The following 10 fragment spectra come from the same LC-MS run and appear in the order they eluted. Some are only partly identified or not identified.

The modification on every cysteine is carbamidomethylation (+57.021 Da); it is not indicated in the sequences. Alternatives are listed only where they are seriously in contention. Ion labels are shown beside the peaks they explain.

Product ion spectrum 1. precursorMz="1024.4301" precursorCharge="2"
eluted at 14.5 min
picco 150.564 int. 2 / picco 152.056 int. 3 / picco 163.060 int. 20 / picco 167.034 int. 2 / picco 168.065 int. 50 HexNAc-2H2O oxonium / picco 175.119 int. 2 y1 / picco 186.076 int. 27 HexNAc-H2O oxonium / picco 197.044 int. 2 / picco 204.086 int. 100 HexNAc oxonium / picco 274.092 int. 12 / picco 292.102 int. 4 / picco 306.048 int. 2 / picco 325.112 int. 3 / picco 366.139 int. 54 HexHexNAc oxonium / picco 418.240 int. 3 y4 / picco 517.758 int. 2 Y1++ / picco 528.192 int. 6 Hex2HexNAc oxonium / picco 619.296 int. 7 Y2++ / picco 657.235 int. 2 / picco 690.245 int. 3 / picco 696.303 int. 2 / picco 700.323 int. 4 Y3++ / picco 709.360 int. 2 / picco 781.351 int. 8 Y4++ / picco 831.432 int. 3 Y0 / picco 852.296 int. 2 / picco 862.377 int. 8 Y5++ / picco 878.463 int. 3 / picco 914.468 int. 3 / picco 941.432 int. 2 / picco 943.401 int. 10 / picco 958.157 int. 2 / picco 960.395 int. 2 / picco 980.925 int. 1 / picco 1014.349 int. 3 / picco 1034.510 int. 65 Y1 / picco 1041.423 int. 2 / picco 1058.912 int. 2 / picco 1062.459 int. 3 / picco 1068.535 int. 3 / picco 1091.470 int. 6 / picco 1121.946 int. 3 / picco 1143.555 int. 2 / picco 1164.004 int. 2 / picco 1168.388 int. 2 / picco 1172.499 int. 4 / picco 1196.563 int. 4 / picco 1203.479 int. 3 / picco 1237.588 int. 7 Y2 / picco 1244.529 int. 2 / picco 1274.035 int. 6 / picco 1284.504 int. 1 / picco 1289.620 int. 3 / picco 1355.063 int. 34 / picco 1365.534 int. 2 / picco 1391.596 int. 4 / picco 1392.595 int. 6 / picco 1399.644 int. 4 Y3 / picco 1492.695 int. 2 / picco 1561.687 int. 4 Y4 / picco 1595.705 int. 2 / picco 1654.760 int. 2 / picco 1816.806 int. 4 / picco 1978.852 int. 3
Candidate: AINDTAAR, glycosylated (about 1216 Da of glycan, composition uncertain)
Certainty: 0.90
Neutral mass: 2046.846 Da

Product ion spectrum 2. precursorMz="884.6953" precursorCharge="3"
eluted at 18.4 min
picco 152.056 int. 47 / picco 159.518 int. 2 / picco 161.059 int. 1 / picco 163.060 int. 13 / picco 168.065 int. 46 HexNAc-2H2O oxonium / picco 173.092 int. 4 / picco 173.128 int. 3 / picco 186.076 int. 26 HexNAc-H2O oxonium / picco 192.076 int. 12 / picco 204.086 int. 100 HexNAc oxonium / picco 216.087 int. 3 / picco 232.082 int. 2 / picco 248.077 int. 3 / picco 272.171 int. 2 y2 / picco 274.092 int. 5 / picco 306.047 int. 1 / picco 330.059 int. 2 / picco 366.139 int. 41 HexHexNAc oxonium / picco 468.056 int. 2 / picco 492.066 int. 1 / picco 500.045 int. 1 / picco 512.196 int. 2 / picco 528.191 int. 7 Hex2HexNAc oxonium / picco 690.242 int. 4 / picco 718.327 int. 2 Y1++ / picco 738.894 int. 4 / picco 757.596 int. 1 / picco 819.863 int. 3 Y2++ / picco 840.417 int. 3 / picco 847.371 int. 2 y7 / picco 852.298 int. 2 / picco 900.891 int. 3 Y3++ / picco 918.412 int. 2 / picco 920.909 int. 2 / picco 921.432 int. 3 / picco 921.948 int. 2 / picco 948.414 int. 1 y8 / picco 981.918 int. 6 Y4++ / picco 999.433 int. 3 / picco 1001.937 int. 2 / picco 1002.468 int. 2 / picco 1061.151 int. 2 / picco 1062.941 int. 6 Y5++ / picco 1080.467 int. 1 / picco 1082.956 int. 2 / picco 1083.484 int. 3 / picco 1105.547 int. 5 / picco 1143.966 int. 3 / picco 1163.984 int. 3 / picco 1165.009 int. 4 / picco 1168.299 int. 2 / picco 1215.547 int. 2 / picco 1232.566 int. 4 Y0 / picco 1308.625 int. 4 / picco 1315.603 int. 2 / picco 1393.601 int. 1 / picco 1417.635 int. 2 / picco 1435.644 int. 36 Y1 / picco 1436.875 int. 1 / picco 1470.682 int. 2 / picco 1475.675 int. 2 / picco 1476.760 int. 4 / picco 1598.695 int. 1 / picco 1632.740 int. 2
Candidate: ANVTSENNMPR, glycosylated (about 1420 Da of glycan, composition uncertain)
Certainty: 0.90
Neutral mass: 2651.064 Da

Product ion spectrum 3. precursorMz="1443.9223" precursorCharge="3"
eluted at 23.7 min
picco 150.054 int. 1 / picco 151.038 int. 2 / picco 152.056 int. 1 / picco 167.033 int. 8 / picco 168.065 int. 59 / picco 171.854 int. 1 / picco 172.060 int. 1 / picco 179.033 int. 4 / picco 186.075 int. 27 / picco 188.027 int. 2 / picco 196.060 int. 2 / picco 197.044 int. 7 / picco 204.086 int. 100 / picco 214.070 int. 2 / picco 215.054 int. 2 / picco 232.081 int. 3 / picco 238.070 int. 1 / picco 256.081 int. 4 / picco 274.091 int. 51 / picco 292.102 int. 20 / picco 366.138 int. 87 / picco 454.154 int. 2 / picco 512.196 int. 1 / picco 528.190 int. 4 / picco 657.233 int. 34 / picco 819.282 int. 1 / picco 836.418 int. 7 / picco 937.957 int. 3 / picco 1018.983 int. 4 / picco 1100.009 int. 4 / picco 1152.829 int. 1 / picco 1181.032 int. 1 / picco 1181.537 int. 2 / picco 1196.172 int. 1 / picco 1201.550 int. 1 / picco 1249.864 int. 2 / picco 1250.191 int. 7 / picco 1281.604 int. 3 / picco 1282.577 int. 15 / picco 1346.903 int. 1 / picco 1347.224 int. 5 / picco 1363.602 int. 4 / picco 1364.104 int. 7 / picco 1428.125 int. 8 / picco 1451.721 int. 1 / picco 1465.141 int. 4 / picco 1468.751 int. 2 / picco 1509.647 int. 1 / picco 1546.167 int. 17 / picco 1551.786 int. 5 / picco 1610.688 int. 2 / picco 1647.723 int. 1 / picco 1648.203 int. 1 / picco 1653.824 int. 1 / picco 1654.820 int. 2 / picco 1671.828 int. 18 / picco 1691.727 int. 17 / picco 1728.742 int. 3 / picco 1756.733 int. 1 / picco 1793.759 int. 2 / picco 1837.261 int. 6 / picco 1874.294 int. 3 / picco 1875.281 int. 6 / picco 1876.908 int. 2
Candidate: no peptide assigned
Neutral mass: 4328.745 Da

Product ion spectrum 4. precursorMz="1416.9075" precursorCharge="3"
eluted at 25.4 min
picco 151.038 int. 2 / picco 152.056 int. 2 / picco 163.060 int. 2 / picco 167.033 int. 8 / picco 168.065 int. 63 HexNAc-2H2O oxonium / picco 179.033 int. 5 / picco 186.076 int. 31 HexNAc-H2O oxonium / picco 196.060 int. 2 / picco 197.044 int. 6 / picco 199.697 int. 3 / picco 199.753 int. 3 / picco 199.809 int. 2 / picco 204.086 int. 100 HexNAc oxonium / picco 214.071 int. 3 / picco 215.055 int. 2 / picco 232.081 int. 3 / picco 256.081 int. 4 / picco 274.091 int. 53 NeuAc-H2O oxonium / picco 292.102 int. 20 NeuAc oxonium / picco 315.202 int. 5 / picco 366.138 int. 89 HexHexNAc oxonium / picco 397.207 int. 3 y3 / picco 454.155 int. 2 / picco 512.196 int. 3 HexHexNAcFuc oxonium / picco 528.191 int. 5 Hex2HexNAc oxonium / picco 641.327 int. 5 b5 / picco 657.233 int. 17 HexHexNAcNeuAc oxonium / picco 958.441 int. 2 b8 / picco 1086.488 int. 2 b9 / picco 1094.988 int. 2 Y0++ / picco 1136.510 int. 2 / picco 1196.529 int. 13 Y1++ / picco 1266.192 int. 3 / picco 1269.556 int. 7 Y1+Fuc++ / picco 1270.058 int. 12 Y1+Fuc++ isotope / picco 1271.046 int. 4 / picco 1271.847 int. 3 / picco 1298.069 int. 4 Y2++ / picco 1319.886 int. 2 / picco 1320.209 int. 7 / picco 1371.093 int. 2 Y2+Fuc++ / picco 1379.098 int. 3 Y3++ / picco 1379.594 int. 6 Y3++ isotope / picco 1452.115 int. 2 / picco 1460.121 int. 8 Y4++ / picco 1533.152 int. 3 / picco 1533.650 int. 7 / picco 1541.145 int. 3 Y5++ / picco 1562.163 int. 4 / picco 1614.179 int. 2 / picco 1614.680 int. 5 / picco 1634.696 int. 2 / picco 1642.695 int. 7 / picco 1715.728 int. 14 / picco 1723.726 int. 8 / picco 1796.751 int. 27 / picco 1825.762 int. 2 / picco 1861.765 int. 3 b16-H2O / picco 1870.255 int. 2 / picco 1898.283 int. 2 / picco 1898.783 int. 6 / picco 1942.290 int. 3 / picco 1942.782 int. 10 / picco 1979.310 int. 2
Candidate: LRNPCTSEQN(HexNAc4Hex5Fuc1NeuAc1)CTSPFSYK
Certainty: 0.90
Error: -0.5 ppm | Neutral mass: 4247.701 Da | Order not shown by the fragments: L1-C5, T6-E8, N10-F15, S16-K18

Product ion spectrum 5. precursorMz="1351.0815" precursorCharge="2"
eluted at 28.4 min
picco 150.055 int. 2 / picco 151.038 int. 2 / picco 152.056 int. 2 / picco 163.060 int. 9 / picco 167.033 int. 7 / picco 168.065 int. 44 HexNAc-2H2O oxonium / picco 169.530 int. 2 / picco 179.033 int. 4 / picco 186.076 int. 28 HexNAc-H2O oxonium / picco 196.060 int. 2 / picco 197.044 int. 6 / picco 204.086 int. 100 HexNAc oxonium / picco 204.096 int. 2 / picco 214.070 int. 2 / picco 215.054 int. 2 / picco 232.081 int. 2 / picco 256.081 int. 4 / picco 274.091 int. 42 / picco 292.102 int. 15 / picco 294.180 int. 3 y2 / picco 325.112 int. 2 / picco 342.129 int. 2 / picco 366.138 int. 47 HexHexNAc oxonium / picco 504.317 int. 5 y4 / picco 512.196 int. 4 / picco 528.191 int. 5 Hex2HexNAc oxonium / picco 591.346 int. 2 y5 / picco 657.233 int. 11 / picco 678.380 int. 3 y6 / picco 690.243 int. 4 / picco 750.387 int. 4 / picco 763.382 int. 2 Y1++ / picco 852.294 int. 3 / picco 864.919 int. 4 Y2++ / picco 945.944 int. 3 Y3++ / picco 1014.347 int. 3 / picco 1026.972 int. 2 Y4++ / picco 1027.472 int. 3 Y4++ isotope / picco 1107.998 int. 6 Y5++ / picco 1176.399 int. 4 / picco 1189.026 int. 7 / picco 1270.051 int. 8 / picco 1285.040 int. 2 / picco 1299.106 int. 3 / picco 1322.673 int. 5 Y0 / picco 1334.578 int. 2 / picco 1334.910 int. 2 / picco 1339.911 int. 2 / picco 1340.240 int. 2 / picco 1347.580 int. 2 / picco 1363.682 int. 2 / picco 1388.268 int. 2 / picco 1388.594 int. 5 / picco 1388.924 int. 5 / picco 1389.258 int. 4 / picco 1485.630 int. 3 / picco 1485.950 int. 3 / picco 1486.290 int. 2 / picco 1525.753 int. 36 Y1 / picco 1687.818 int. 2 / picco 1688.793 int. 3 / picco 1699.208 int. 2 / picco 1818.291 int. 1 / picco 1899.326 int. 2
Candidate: ALSCNVSSPIFK carrying about 1378 Da of N-glycan of unsettled composition
Certainty: 0.90
Neutral mass: 2700.148 Da

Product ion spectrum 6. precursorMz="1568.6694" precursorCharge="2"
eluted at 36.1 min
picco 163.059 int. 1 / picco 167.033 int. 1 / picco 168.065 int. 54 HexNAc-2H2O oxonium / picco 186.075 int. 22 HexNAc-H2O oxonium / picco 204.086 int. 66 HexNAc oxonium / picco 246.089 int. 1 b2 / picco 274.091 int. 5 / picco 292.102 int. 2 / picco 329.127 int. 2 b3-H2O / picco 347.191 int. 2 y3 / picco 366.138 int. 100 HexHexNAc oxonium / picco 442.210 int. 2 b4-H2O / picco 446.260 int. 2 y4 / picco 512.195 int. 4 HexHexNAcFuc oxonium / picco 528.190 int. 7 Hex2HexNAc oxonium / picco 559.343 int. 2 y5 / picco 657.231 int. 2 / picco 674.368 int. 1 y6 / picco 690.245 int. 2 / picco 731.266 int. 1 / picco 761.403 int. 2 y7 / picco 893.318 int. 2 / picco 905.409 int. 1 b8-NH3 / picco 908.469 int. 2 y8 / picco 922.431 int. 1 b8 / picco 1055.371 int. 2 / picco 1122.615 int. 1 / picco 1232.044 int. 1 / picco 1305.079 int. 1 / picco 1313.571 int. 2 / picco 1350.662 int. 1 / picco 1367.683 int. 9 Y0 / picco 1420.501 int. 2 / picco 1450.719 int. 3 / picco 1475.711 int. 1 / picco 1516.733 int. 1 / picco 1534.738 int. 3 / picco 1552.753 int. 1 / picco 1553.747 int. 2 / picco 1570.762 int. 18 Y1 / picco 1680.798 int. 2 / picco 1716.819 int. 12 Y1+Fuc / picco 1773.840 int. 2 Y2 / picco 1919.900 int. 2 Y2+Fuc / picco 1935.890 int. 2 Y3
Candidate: NMTLFSDLVAEK, glycosylated (about 1769 Da of glycan, composition uncertain)
Certainty: 0.90
Neutral mass: 3135.324 Da

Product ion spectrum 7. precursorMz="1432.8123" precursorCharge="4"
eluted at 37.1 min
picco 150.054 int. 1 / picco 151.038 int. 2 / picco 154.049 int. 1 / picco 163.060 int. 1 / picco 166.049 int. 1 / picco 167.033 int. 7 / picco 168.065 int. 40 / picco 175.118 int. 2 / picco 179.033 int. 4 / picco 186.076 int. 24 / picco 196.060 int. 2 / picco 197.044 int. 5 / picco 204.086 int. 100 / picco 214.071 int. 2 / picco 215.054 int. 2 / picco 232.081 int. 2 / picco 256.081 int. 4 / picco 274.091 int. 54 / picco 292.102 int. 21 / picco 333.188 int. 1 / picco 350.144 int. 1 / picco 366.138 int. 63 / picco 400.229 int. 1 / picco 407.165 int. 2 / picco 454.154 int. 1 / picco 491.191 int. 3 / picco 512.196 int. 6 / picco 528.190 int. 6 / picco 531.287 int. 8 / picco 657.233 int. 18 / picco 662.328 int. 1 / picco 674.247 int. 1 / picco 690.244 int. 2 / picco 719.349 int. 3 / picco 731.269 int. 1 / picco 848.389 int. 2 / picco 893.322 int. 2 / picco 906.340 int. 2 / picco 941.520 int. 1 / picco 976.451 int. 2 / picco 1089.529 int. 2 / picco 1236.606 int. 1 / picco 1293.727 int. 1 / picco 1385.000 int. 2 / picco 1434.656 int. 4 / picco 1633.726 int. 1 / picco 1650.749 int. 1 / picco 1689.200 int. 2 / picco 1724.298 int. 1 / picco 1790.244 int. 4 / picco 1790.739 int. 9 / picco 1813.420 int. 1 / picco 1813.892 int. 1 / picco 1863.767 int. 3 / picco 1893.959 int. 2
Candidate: unassigned
Neutral mass: 5727.220 Da

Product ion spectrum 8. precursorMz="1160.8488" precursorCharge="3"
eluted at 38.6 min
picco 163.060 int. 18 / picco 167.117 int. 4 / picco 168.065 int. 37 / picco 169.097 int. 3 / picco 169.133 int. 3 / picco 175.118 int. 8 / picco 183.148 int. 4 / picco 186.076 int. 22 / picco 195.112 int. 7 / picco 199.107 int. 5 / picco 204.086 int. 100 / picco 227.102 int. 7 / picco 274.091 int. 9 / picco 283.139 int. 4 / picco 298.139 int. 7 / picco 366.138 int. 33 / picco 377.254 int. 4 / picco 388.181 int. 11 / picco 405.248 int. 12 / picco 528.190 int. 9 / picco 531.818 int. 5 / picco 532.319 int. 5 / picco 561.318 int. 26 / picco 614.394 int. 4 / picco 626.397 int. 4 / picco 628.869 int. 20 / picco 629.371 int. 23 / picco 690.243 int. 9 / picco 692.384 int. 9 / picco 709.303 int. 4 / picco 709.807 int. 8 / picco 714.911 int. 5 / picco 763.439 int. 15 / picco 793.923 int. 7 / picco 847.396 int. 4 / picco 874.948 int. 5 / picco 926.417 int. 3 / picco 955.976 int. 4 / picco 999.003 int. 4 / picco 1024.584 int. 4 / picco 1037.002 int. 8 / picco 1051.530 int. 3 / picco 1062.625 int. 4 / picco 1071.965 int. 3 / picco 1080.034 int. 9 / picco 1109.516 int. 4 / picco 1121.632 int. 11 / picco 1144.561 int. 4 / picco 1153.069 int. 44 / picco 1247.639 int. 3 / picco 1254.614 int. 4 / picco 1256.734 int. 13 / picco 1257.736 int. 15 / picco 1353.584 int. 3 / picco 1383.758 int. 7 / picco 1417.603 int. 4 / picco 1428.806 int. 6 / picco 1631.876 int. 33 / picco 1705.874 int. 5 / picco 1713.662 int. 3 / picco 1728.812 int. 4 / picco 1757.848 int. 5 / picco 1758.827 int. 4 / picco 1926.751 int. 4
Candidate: none found
Neutral mass: 3479.525 Da

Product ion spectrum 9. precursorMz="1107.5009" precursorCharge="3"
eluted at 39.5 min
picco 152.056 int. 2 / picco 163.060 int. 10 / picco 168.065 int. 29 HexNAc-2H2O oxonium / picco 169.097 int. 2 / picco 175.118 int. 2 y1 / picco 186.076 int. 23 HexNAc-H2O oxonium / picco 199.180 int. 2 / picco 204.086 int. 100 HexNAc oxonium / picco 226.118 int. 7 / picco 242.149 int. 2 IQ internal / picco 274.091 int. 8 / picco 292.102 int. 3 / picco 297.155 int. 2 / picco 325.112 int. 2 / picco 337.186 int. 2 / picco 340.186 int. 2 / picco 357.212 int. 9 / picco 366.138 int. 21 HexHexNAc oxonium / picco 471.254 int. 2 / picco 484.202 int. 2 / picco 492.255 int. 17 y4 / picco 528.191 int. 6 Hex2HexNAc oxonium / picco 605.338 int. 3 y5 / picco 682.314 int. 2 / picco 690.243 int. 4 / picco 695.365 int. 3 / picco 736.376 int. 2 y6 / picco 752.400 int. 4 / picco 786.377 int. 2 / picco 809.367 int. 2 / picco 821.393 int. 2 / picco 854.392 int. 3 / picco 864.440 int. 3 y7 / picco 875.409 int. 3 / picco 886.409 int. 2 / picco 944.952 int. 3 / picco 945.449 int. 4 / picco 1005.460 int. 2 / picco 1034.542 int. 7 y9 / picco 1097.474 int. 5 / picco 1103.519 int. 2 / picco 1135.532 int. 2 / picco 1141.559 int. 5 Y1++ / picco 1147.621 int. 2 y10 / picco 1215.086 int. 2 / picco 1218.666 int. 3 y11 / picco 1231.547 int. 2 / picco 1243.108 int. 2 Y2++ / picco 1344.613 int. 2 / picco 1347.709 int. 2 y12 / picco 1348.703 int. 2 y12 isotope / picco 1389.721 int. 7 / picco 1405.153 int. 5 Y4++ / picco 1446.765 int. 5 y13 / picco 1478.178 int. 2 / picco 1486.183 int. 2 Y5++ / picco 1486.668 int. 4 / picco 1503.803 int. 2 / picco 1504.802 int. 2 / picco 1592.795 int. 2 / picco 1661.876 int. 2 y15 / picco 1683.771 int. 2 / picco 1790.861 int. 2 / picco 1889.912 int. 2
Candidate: AMNTSQVEALGIQMLPGYR plus an N-glycan near 1241 Da; its composition is open
Certainty: 0.90
Neutral mass: 3319.481 Da

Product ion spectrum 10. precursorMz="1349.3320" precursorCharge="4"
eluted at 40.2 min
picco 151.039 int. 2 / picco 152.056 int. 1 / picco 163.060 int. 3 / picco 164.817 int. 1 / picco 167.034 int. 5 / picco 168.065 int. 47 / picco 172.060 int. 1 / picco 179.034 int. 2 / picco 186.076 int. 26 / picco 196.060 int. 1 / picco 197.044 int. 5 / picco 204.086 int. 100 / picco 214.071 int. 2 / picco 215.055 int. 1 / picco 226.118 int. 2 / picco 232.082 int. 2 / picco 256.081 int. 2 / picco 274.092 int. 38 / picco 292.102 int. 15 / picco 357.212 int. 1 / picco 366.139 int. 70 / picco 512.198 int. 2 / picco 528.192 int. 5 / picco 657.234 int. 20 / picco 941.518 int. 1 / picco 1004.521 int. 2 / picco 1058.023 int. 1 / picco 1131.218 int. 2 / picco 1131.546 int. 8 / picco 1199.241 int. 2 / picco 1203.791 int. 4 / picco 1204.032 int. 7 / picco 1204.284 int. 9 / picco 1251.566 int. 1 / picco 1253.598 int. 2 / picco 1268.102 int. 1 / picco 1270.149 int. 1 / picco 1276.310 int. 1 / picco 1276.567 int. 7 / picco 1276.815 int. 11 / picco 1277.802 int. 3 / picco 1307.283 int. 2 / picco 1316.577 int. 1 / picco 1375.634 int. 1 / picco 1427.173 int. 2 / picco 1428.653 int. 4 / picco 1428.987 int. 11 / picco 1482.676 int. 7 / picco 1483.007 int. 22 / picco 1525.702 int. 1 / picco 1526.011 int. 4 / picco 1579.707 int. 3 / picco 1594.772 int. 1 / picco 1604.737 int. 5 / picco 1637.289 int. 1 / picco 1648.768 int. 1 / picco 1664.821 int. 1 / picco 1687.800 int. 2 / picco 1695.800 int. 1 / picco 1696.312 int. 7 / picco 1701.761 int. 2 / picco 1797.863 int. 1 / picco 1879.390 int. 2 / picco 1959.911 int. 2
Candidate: no peptide assigned
Neutral mass: 5393.299 Da

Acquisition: Protease used: trypsin. Dissociation method: HCD.